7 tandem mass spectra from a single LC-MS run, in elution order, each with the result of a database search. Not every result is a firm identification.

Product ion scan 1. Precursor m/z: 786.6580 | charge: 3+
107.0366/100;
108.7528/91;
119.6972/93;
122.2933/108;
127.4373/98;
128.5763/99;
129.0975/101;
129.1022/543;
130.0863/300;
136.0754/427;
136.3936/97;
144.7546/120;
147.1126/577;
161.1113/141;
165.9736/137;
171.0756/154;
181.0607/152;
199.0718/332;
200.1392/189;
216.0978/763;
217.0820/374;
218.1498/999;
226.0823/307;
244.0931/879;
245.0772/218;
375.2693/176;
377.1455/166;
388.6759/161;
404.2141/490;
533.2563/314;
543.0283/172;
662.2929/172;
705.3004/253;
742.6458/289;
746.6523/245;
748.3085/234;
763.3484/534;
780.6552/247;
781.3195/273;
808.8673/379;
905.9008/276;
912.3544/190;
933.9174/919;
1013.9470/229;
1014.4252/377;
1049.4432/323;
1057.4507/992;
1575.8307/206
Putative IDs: {"N(deam)ESC(cam)GGHFREEYQTEEGEAK": "likely, 80%", "something else": "unlikely, 20%"}
Peak annotations: 147.1126 -> y1 | 218.1498 -> y2 | 404.2141 -> y4 | 533.2563 -> y5 | 662.2929 -> y6 | 763.3484 -> y7 | 933.9174 -> y16(2+) | 1057.4507 -> y18(2+) | 705.3004 -> y18(3+) | 245.0772 -> b2 | 129.1022 -> y1-H2O | 130.0863 -> y1-NH3 | 200.1392 -> y2-H2O | 217.0820 -> a2 | 780.6552 -> precursor-H2O(3+) | 136.0754 -> immonium Y

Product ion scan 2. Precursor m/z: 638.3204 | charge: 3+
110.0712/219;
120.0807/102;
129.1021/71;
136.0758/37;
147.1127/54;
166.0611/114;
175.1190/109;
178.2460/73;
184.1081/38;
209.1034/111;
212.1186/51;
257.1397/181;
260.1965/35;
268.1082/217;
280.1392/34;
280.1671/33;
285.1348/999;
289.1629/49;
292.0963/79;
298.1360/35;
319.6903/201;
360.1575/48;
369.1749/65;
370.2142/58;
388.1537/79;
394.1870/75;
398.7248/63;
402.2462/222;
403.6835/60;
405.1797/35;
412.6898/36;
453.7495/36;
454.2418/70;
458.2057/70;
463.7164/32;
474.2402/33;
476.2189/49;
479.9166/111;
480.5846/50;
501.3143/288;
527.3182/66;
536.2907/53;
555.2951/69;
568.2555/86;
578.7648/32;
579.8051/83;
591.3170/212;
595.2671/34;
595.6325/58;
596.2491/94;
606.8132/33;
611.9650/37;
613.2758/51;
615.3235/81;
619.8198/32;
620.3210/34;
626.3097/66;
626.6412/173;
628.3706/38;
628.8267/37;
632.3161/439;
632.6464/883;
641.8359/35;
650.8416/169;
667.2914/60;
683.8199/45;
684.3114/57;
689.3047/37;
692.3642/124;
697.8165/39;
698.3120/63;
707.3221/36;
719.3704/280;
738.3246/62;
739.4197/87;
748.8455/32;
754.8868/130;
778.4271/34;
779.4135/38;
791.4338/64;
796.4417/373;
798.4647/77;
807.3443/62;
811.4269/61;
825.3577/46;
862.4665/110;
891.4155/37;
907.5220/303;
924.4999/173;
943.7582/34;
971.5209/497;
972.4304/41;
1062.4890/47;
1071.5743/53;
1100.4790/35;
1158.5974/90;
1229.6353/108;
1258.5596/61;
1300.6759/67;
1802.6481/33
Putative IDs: {"QM(diox)LAHAASFQGTHVINR": "probable, 90%"}
Modifications: dioxidation on M2; Theoretical neutral mass: 1911.9374 Da; Bonds covered: 16 of 16
Peak annotations: 175.1190 -> y1 | 289.1629 -> y2 | 402.2462 -> y3 | 501.3143 -> y4 | 319.6903 -> y5(2+) | 739.4197 -> y6 | 370.2142 -> y6(2+) | 796.4417 -> y7 | 398.7248 -> y7(2+) | 924.4999 -> y8 | 1071.5743 -> y9 | 536.2907 -> y9(2+) | 1158.5974 -> y10 | 579.8051 -> y10(2+) | 1229.6353 -> y11 | 615.3235 -> y11(2+) | 1300.6759 -> y12 | 650.8416 -> y12(2+) | 719.3704 -> y13(2+) | 754.8868 -> y14(2+) | 811.4269 -> y15(2+) | 595.6325 -> y16(3+) | 292.0963 -> b2 | 405.1797 -> b3 | 476.2189 -> b4 | 613.2758 -> b5 | 684.3114 -> b6 | 778.4271 -> y7-H2O | 779.4135 -> y7-NH3 | 453.7495 -> y8-H2O(2+) | 454.2418 -> y8-NH3(2+) | 606.8132 -> y11-NH3(2+) | 641.8359 -> y12-H2O(2+) | 388.1537 -> b3-NH3 | 458.2057 -> b4-H2O | 595.2671 -> b5-H2O | 596.2491 -> b5-NH3 | 298.1360 -> b5-H2O(2+) | 667.2914 -> b6-NH3 | 738.3246 -> b7-NH3 | 369.1749 -> b7-H2O(2+) | 825.3577 -> b8-NH3 | 412.6898 -> b8-H2O(2+) | 972.4304 -> b9-NH3 | 1100.4790 -> b10-NH3 | 578.7648 -> b11-H2O(2+) | 1258.5596 -> b12-NH3 | 697.8165 -> b13-H2O(2+) | 698.3120 -> b13-NH3(2+) | 632.3161 -> precursor-H2O(3+) | 632.6464 -> precursor-NH3(3+) | 209.1034 -> int AH | 280.1392 -> int AHA | 110.0712 -> immonium H | 120.0807 -> immonium F

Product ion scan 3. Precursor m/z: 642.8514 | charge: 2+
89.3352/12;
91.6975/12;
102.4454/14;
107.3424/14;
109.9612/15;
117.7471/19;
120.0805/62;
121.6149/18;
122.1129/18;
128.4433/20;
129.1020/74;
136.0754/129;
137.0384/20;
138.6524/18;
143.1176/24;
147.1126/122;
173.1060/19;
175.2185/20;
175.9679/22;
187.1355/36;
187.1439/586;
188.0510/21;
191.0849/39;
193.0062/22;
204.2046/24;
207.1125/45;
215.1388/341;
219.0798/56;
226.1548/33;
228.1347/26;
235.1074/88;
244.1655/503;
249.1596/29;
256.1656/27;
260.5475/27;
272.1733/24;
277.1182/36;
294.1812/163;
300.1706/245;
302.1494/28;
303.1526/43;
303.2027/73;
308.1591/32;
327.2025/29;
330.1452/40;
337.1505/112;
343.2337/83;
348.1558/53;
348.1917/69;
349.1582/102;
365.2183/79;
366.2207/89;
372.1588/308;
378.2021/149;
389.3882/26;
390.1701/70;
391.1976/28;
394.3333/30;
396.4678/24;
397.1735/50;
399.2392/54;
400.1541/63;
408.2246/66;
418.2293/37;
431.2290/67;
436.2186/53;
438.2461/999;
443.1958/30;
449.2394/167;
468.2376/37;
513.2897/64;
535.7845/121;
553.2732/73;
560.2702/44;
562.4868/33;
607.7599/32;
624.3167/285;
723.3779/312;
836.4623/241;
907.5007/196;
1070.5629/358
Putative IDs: {"TIYAIVADPH(cam)K": "likely, 70%", "something else": "unlikely, 30%"}
Peak annotations: 147.1126 -> y1 | 438.2461 -> y3 | 553.2732 -> y4 | 723.3779 -> y6 | 836.4623 -> y7 | 907.5007 -> y8 | 1070.5629 -> y9 | 535.7845 -> y9(2+) | 215.1388 -> b2 | 378.2021 -> b3 | 449.2394 -> b4 | 129.1020 -> y1-H2O | 431.2290 -> b4-H2O | 187.1439 -> a2 | 207.1125 -> int YA-CO | 235.1074 -> int YA | 348.1917 -> int IYA | 136.0754 -> immonium Y

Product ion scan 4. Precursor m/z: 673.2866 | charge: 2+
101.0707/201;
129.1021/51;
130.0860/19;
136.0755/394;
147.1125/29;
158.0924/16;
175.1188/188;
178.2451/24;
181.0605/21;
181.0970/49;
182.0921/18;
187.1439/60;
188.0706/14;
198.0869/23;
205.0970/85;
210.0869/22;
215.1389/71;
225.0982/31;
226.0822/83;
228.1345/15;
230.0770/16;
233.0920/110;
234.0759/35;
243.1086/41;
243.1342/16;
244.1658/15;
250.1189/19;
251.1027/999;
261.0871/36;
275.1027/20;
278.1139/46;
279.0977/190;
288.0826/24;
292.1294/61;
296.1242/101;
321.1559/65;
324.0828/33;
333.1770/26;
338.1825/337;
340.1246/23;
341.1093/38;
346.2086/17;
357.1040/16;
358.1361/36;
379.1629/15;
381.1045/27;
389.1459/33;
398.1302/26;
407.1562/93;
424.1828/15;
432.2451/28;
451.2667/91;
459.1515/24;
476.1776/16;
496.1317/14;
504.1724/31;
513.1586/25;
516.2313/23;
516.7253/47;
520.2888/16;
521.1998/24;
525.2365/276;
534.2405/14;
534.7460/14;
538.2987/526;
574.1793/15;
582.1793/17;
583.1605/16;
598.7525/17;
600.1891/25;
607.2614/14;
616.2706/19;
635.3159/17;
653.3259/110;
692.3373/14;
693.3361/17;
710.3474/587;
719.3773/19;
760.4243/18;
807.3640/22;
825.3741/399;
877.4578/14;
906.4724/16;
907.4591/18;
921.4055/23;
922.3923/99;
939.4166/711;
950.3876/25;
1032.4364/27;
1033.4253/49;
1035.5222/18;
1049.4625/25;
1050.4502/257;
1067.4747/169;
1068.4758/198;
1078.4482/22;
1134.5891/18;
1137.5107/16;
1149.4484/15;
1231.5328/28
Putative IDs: {"N(deam)YQNDGDSIYR": "confident, 98%"}
Modifications: deamidation on N1; Theoretical neutral mass: 1344.5582 Da; Bonds covered: 9 of 10
Peak annotations: 175.1188 -> y1 | 338.1825 -> y2 | 451.2667 -> y3 | 538.2987 -> y4 | 653.3259 -> y5 | 710.3474 -> y6 | 825.3741 -> y7 | 939.4166 -> y8 | 1067.4747 -> y9 | 534.2405 -> y9(2+) | 279.0977 -> b2 | 407.1562 -> b3 | 521.1998 -> b4 | 158.0924 -> y1-NH3 | 321.1559 -> y2-NH3 | 520.2888 -> y4-H2O | 635.3159 -> y5-H2O | 692.3373 -> y6-H2O | 807.3640 -> y7-H2O | 921.4055 -> y8-H2O | 922.3923 -> y8-NH3 | 1049.4625 -> y9-H2O | 1050.4502 -> y9-NH3 | 525.2365 -> y9-H2O(2+) | 607.2614 -> y10-NH3(2+) | 261.0871 -> b2-H2O | 389.1459 -> b3-H2O | 504.1724 -> b4-NH3 | 251.1027 -> a2 | 379.1629 -> a3 | 230.0770 -> int ND | 243.1086 -> int QN | 288.0826 -> int DGD | 292.1294 -> int YQ | 358.1361 -> int QND | 101.0707 -> immonium Q | 136.0755 -> immonium Y | 534.7460 -> y9(2+) iso1 | 1068.4758 -> y9 iso1

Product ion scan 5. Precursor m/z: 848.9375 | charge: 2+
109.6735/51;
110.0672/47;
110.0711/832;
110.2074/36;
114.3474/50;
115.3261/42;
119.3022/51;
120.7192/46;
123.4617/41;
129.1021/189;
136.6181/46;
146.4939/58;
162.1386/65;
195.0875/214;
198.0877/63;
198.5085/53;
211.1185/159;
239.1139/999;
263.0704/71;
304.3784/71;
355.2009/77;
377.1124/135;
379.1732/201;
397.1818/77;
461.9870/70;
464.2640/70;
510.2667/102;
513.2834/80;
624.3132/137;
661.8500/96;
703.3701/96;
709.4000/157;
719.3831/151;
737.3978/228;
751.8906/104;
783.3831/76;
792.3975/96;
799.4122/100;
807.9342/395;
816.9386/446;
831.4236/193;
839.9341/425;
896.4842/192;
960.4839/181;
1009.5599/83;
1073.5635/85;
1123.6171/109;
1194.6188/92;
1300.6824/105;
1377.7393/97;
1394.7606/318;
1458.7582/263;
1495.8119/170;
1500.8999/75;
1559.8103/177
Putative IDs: unassigned

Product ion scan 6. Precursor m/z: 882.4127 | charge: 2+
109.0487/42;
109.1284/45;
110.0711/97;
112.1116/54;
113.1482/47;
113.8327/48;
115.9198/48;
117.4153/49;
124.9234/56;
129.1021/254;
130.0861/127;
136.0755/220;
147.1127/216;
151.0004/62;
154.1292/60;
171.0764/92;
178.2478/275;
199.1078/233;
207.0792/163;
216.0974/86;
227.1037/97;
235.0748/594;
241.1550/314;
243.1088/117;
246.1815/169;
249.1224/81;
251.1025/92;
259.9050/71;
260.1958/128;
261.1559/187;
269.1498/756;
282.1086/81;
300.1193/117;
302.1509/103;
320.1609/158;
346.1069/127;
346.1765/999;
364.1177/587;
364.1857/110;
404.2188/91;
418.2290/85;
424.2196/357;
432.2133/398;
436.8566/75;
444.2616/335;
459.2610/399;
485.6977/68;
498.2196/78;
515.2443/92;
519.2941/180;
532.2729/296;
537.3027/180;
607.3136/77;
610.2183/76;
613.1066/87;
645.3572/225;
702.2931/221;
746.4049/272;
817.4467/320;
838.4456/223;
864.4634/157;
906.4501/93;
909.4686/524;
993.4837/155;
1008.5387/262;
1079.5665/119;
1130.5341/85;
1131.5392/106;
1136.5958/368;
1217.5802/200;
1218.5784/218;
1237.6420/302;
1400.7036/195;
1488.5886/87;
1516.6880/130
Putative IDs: {"M(ox)SEYTGAVYTLNQE(me)K": "probable, 85%", "something else": "unlikely, 15%"}
Modifications: oxidation on M1 and methylation on E14; Theoretical neutral mass: 1762.8084 Da; Bonds covered: 12 of 14
Peak annotations: 147.1127 -> y1 | 418.2290 -> y3 | 532.2729 -> y4 | 645.3572 -> y5 | 746.4049 -> y6 | 909.4686 -> y7 | 1008.5387 -> y8 | 1079.5665 -> y9 | 1136.5958 -> y10 | 1237.6420 -> y11 | 1400.7036 -> y12 | 235.0748 -> b2 | 364.1177 -> b3 | 129.1021 -> y1-H2O | 130.0861 -> y1-NH3 | 515.2443 -> y4-NH3 | 171.0764 -> b2-CH4SO | 300.1193 -> b3-CH4SO | 346.1069 -> b3-H2O | 610.2183 -> b5-H2O | 207.0792 -> a2 | 346.1765 -> int VYT-H2O | 364.1857 -> int VYT | 136.0755 -> immonium Y

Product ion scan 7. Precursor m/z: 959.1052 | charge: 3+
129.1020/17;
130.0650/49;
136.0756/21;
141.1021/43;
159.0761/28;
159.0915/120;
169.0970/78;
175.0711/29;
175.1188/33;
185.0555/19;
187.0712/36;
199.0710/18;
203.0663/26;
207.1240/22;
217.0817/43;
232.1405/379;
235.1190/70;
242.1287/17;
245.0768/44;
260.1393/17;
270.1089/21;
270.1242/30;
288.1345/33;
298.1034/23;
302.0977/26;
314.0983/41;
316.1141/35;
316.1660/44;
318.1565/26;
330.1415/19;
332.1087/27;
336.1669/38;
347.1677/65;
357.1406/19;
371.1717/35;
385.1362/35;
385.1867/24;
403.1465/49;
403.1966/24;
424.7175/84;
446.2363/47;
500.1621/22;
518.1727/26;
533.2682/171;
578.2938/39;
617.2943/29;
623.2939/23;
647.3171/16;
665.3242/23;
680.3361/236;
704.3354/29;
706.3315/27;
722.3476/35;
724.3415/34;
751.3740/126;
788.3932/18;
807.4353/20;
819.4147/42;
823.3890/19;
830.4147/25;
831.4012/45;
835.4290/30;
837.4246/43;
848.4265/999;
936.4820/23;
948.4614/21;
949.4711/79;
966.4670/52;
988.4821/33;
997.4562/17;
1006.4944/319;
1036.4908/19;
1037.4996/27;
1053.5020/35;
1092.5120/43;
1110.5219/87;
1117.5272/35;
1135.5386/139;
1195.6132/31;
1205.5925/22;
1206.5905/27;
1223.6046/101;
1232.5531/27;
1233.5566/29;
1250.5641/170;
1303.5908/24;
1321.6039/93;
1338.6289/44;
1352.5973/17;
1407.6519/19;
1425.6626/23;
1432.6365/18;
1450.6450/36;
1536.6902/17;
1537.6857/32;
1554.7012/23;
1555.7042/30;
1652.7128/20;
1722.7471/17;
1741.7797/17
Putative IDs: {"WTTPHTIESGLN(deam)SEADEGTPAFSVDGR": "confident, 99%"}
Modifications: deamidation on N12; Theoretical neutral mass: 2874.2944 Da; Bonds covered: 23 of 26
Peak annotations: 175.1188 -> y1 | 232.1405 -> y2 | 347.1677 -> y3 | 446.2363 -> y4 | 533.2682 -> y5 | 680.3361 -> y6 | 751.3740 -> y7 | 848.4265 -> y8 | 424.7175 -> y8(2+) | 949.4711 -> y9 | 1006.4944 -> y10 | 1135.5386 -> y11 | 1250.5641 -> y12 | 1321.6039 -> y13 | 1450.6450 -> y14 | 1537.6857 -> y15 | 1652.7128 -> y16 | 288.1345 -> b2 | 623.2939 -> b5 | 724.3415 -> b6 | 837.4246 -> b7 | 966.4670 -> b8 | 1053.5020 -> b9 | 1110.5219 -> b10 | 1223.6046 -> b11 | 1338.6289 -> b12 | 1425.6626 -> b13 | 1554.7012 -> b14 | 330.1415 -> y3-NH3 | 830.4147 -> y8-H2O | 831.4012 -> y8-NH3 | 988.4821 -> y10-H2O | 1117.5272 -> y11-H2O | 1232.5531 -> y12-H2O | 1303.5908 -> y13-H2O | 1432.6365 -> y14-H2O | 270.1242 -> b2-H2O | 371.1717 -> b3-H2O | 706.3315 -> b6-H2O | 819.4147 -> b7-H2O | 948.4614 -> b8-H2O | 1092.5120 -> b10-H2O | 1205.5925 -> b11-H2O | 1407.6519 -> b13-H2O | 704.3354 -> b13-H2O(2+) | 1536.6902 -> b14-H2O | 1722.7471 -> b16-H2O | 260.1393 -> a2 | 1195.6132 -> a11 | 141.1021 -> int PA-CO | 159.0761 -> int GT | 169.0970 -> int PA | 175.0711 -> int N(deam)S-CO | 185.0555 -> int N(deam)S-H2O | 187.0712 -> int AD | 199.0710 -> int ES-H2O | 203.0663 -> int N(deam)S | 207.1240 -> int PH-CO | 217.0817 -> int ES | 235.1190 -> int PH | 245.0768 -> int DE | 298.1034 -> int EAD-H2O | 302.0977 -> int DEG | 314.0983 -> int N(deam)SE-H2O | 316.1141 -> int EAD | 316.1660 -> int PAF | 318.1565 -> int TPH-H2O | 332.1087 -> int N(deam)SE | 336.1669 -> int TPH | 403.1465 -> int N(deam)SEA | 403.1966 -> int PAFS | 578.2938 -> int PHTIE | 617.2943 -> int PAFSVD | 665.3242 -> int PHTIES | 159.0915 -> immonium W | 1206.5905 -> b11-H2O iso1 | 1233.5566 -> y12-H2O iso1 | 1555.7042 -> b14 iso1

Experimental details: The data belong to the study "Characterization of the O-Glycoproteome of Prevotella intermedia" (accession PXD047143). Organism of origin: Prevotella intermedia ATCC 25611 = DSM 20706. Sample details: strain: ATCC 25611. Protein digestion was performed with trypsin. Acquisition was done on Orbitrap Fusion Lumos.